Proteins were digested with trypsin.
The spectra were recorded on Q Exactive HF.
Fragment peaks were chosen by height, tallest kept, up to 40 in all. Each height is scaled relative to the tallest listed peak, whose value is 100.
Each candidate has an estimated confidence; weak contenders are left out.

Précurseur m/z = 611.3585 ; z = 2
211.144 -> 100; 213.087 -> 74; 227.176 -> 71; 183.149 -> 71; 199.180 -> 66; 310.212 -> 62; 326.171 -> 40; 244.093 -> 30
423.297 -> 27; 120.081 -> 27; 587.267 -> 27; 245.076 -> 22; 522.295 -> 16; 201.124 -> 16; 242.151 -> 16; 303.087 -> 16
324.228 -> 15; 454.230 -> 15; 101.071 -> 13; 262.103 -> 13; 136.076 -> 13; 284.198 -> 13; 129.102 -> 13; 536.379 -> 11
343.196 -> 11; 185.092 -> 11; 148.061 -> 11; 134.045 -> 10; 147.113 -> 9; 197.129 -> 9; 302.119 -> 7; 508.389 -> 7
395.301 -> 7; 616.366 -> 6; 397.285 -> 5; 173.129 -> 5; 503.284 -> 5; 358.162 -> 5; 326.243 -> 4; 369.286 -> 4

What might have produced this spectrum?
LLVPLVPDLQD, 99%

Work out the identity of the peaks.
b2 = 227.18, a2 = 199.18, int(LVP) = 310.21, int(PDL) = 326.17, y2-18 = 244.09, b4 = 423.30, y5 = 587.27, y2-17 = 245.08, int(PLVPD) = 522.30, int(PDLQ) = 454.23, Q immonium = 101.07, y2 = 262.10, b5 = 536.38, y1 = 134.05, a5 = 508.39, a4 = 395.30, y3-17 = 358.16, b3 = 326.24

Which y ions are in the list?
y1, y2 and y5.

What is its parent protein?
Extended synaptotagmin-1 (Esyt1, Q3U7R1), residues 298 to 308.

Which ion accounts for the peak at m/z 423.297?
The signal at m/z 423.297 is annotated b4: the first 4 residues (LLVP), charge 1+.